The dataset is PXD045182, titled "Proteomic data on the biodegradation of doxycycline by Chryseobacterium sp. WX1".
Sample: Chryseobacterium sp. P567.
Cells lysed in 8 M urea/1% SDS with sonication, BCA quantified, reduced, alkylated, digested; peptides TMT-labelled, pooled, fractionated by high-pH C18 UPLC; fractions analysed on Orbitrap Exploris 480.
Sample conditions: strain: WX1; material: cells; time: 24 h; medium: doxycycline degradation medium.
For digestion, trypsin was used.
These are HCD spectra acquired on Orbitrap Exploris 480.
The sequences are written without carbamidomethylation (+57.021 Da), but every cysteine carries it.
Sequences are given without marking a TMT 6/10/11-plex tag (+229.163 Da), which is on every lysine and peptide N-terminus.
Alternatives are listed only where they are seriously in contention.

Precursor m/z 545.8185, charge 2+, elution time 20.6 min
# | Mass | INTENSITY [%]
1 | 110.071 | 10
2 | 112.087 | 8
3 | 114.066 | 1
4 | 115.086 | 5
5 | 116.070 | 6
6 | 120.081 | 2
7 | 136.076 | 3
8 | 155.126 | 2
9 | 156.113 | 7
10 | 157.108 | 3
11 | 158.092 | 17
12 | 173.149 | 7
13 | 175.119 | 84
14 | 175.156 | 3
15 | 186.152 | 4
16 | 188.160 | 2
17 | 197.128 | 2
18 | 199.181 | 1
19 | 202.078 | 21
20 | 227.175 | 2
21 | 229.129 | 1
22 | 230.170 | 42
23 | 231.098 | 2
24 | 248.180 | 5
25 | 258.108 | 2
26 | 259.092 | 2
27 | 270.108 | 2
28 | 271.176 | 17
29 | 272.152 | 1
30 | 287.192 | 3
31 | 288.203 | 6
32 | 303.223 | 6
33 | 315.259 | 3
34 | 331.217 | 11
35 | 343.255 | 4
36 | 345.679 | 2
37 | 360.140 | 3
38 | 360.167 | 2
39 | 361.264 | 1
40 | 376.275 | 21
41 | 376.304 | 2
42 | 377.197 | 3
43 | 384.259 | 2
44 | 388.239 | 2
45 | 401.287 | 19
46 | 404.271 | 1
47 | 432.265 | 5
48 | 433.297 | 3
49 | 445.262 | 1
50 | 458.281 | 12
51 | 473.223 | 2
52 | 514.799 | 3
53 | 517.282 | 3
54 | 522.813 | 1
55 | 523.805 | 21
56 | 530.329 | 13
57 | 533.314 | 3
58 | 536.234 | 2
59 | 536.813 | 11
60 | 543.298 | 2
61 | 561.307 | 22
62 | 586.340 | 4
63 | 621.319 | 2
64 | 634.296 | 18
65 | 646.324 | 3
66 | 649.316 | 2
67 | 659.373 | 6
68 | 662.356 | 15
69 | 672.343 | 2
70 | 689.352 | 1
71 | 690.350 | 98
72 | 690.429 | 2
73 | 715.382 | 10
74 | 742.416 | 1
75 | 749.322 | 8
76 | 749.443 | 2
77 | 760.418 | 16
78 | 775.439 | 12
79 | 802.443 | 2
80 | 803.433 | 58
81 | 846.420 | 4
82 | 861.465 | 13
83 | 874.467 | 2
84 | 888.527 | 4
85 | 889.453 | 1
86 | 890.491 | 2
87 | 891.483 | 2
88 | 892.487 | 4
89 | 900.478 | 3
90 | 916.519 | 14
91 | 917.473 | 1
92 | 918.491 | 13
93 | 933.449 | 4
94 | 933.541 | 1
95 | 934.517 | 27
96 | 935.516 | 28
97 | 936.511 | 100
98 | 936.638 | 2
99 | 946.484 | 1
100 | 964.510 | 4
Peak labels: [(175.12, "y1"), (288.20, "y2"), (401.29, "y3"), (530.33, "y4"), (659.37, "y5"), (760.42, "y6"), (331.22, "b1"), (432.27, "b2"), (561.31, "b3"), (690.35, "b4"), (803.43, "b5"), (916.52, "b6"), (157.11, "y1-H2O"), (158.09, "y1-NH3"), (271.18, "y2-NH3"), (384.26, "y3-NH3"), (742.42, "y6-H2O"), (543.30, "b3-H2O"), (672.34, "b4-H2O"), (303.22, "a1"), (404.27, "a2"), (533.31, "a3"), (662.36, "a4"), (775.44, "a5"), (888.53, "a6"), (536.81, "p-H2O++"), (199.18, "IL-CO internal"), (227.18, "IL internal"), (231.10, "TE internal"), (259.09, "EE internal"), (360.14, "TEE internal"), (473.22, "TEEI internal"), (112.09, "imm. R-NH3"), (230.17, "cleaved tag")]
First choice: TTEEILR - confident, 99%
Modifications: only the fixed ones; Formula: C44[13C]4H84N11[15N]O16; Share of listed intensity explained: 54%; Bonds covered: 6 of 6; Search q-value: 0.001; Peptide ends: one end was not made by the enzyme